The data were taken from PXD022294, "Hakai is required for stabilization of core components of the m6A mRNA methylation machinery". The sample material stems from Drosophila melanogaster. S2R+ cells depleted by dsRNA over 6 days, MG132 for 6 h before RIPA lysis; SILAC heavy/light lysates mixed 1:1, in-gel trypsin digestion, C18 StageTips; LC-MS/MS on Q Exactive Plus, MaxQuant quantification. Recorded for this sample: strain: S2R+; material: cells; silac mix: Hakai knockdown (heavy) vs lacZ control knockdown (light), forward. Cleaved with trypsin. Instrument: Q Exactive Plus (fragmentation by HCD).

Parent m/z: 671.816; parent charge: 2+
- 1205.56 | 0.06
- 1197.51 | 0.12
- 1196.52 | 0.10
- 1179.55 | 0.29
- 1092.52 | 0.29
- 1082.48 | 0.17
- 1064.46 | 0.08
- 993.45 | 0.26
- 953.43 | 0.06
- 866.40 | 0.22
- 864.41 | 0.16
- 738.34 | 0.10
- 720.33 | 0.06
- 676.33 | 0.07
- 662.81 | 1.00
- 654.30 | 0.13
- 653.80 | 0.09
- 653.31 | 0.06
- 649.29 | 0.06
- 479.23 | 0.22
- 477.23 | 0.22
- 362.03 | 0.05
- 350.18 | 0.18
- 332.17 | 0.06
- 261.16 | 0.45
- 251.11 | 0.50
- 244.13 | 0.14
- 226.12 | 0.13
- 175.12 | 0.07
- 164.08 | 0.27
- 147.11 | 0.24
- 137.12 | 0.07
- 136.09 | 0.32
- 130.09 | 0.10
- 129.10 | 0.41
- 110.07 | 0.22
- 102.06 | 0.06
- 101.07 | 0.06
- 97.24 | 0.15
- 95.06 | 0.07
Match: (+26)-HSVESTAQSENK (80%)
Interpreted peaks:
- 1205.56 | 0.06 "?"
- 1197.51 | 0.12 "?"
- 1196.52 | 0.10 "b11"
- 1179.55 | 0.29 "y11"
- 1092.52 | 0.29 "y10"
- 1082.48 | 0.17 "b10"
- 1064.46 | 0.08 "b10-H2O"
- 993.45 | 0.26 "y9"
- 953.43 | 0.06 "b9"
- 866.40 | 0.22 "b8"
- 864.41 | 0.16 "y8"
- 738.34 | 0.10 "b7"
- 720.33 | 0.06 "b7-H2O"
- 676.33 | 0.07 "y6"
- 662.81 | 1.00 "precursor-H2O++"
- 654.30 | 0.13 "?"
- 653.80 | 0.09 "?"
- 653.31 | 0.06 "?"
- 649.29 | 0.06 "b6-H2O"
- 479.23 | 0.22 "b4"
- 477.23 | 0.22 "y4"
- 362.03 | 0.05 "?"
- 350.18 | 0.18 "b3"
- 332.17 | 0.06 "b3-H2O"
- 261.16 | 0.45 "y2"
- 251.11 | 0.50 "b2"
- 244.13 | 0.14 "y2-NH3"
- 226.12 | 0.13 "?"
- 175.12 | 0.07 "?"
- 164.08 | 0.27 "b1"
- 147.11 | 0.24 "y1"
- 137.12 | 0.07 "?"
- 136.09 | 0.32 "a1"
- 130.09 | 0.10 "y1-NH3"
- 129.10 | 0.41 "y1-H2O"
- 110.07 | 0.22 "imm(H)"
- 102.06 | 0.06 "imm(E)"
- 101.07 | 0.06 "imm(Q)"
- 97.24 | 0.15 "?"
- 95.06 | 0.07 "?"